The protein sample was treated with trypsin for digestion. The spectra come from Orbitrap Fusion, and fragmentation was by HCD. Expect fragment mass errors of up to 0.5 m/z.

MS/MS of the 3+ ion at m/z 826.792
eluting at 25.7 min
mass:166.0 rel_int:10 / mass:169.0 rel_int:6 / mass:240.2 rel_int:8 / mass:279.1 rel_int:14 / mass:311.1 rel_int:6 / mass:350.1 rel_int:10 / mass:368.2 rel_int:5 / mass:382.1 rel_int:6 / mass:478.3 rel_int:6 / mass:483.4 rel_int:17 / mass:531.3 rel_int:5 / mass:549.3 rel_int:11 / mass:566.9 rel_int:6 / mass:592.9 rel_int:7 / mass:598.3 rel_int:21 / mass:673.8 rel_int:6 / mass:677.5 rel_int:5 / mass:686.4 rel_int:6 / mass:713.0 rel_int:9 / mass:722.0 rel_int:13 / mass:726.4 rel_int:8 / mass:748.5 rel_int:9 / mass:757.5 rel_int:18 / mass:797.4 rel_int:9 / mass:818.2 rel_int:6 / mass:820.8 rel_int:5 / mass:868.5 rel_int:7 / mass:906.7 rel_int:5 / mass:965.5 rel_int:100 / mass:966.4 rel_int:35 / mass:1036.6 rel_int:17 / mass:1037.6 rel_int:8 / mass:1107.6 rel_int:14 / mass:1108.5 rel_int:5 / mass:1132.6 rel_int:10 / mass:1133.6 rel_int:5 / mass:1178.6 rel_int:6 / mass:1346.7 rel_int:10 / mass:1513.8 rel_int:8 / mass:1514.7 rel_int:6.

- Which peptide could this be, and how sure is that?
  {"[Formyl]-HLAKAPAKESAPAAAAPAAQPALAAR": 0.85}

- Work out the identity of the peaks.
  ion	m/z
y10+	965.5
y10+ isotope	966.4
y6+	598.3
b16++	757.5
y11+	1036.6
y10++	483.4
b2+	279.1
y12+	1107.6
b15++	722.0
b5+	549.3
y15+	1346.7
b3+	350.1
b11+	1132.6
b1+	166.0
b16-H2O++	748.5
y8+	797.4
b15-H2O++	713.0
y11+ isotope	1037.6
y7+	726.4
b16+	1513.8
y9+	868.5
b14++	686.4
b4+	478.3
b16+ isotope	1514.7
y15++	673.8
y13+	1178.6
b11++	566.9
precursor-H2O+++	820.8
b11+ isotope	1133.6
b14-H2O++	677.5
y12+ isotope	1108.5